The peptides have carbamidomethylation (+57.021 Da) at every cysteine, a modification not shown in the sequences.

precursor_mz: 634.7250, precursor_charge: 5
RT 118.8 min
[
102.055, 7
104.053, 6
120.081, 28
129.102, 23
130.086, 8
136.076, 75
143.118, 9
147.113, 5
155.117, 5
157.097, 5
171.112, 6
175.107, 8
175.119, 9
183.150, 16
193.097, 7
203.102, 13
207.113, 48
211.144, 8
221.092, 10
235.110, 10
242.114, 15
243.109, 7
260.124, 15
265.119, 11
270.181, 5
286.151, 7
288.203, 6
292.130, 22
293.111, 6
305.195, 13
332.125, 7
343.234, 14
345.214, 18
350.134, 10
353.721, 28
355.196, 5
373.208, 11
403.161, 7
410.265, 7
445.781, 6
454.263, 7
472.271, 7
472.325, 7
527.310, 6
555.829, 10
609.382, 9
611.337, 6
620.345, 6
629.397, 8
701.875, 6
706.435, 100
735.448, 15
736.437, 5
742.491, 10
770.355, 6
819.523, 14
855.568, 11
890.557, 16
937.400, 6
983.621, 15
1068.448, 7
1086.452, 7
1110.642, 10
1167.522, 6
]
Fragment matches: 102.055 -> immonium E, 104.053 -> immonium M, 129.102 -> int GV-28, 136.076 -> immonium Y, 143.118 -> int GI-28, 157.097 -> int GV, 171.112 -> int GI, 175.107 -> a_2, 175.119 -> y_1, 183.150 -> int PI-28, 193.097 -> int GY-28, 203.102 -> b_2, 207.113 -> int YA-28, 211.144 -> int PI, 221.092 -> int GY, 235.110 -> int YA, 242.114 -> b_3-18, 260.124 -> b_3, 265.119 -> int YE-28, 270.181 -> int GIV, 288.203 -> y_2, 292.130 -> int GYA, 293.111 -> int YE, 305.195 -> y_5^2, 332.125 -> int YEG-18, 345.214 -> a_4, 350.134 -> int YEG, 353.721 -> y_6^2, 355.196 -> b_4-18, 373.208 -> b_4, 410.265 -> y_7^2, 445.781 -> y_8^2, 454.263 -> b_5-18, 472.271 -> b_5, 472.325 -> y_4, 527.310 -> y_9^2, 555.829 -> y_10^2, 609.382 -> y_5, 611.337 -> y_11-18^2, 620.345 -> y_11^2, 701.875 -> y_12^2, 706.435 -> y_6, 770.355 -> b_16-18^2, 819.523 -> y_7, 890.557 -> y_8, 1110.642 -> y_10
Best match: TTGIVMDSGDGVSHTVPIYEGYALPHAILR
Confidence: very strong
Molecular formula: C141H221N37O44S
Calculated monoisotopic mass: 3168.5914 Da
Error: -0.9 ppm
Explained intensity: 79%
Backbone bonds with an ion: 15 of 29
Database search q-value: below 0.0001

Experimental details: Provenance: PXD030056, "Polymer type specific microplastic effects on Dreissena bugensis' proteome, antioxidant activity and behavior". Species of origin: Dreissena rostriformis bugensis. Recorded for this sample: material: digestive gland. Protein digestion was performed with trypsin. Which instrument? Q Exactive HF-X.